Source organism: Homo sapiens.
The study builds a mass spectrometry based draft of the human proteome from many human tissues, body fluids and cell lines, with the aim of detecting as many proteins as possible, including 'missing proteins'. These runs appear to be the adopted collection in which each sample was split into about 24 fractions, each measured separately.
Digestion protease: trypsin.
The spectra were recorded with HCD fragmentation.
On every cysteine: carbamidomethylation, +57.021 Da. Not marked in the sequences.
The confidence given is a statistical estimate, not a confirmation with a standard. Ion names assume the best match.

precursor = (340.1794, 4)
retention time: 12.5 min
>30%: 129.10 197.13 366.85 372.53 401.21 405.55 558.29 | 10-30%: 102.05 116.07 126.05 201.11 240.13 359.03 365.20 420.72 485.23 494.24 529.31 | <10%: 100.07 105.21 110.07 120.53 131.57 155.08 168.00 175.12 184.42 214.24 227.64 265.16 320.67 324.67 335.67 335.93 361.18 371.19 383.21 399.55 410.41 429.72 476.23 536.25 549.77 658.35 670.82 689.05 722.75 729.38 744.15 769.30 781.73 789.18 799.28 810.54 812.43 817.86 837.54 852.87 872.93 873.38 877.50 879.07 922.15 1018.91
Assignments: {"175.12": "y1 +R", "401.21": "y3 +PE", "201.11": "y3++", "529.31": "y4 +K", "265.16": "y4++", "658.35": "y5 +E", "729.38": "y6 +A", "365.20": "y6++", "429.72": "y7++ +E", "494.24": "y8++ +E", "558.29": "y9++ +K", "372.53": "y9+++", "405.55": "y10+++ +V", "320.67": "y5-H2O++", "420.72": "y7-H2O++", "485.23": "y8-H2O++", "549.77": "y9-NH3++", "116.07": "a1", "335.67": "prec-H2O++++", "102.05": "immonium E"}
Match: [Acetyl]-TVKEEAEKPER, probability 99%
Mods: acetylation on the N-terminus | Monoisotopic mass: 1356.6885 Da | Residues the ladder does not order: P9-E10